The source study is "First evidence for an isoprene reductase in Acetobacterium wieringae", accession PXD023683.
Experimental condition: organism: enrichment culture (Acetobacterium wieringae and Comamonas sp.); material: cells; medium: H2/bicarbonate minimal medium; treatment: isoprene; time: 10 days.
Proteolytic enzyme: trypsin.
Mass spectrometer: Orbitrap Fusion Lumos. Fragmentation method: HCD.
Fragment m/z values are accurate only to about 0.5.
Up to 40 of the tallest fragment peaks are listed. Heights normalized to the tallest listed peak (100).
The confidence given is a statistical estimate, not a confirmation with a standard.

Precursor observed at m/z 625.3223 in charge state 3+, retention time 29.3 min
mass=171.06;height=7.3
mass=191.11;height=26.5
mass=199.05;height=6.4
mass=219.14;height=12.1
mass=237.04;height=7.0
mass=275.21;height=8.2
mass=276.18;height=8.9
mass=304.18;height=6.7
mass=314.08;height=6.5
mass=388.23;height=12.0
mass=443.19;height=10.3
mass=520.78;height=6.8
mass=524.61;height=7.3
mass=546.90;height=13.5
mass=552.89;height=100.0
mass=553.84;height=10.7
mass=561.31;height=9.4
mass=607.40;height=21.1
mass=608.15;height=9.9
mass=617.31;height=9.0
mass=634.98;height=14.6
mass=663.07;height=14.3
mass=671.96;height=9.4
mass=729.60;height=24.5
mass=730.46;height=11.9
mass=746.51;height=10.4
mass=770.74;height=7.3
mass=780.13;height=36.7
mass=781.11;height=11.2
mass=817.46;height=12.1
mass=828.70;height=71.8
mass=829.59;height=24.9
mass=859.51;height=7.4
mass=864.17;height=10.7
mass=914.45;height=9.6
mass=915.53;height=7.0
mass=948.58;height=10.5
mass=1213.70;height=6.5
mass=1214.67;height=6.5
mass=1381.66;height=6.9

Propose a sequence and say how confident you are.
- FAPTDEPEKIENDIKK: 99%

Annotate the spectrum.
| m/z | ion |
|---|---|
| 191.11 | a2 |
| 219.14 | b2 |
| 275.21 | y2 |
| 388.23 | y3 |
| 552.89 | y14 3+ |
| 607.40 | y10 2+ |
| 617.31 | y5 |
| 663.07 | y11-H2O 2+ |
| 671.96 | y11 2+ |
| 729.60 | y12 2+ |
| 746.51 | y6 |
| 770.74 | y13-H2O 2+ |
| 780.13 | y13 2+ |
| 828.70 | y14 2+ |
| 859.51 | y7 |
| 864.17 | y15 2+ |
| 1213.70 | y10 |

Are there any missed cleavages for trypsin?
2, on the C-terminal side of K9 and K15.

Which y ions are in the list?
y2, y3, y5, y6, y7, y10, y11, y12, y13, y14 and y15.

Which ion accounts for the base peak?
Ion: y14 3+. m/z: 552.89. Corresponds to the last 14 residues (PTDEPEKIENDIKK), charge 3+.

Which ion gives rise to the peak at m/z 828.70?
The ion y14 2+ accounts for m/z 828.70: the last 14 residues (PTDEPEKIENDIKK), charge 2+.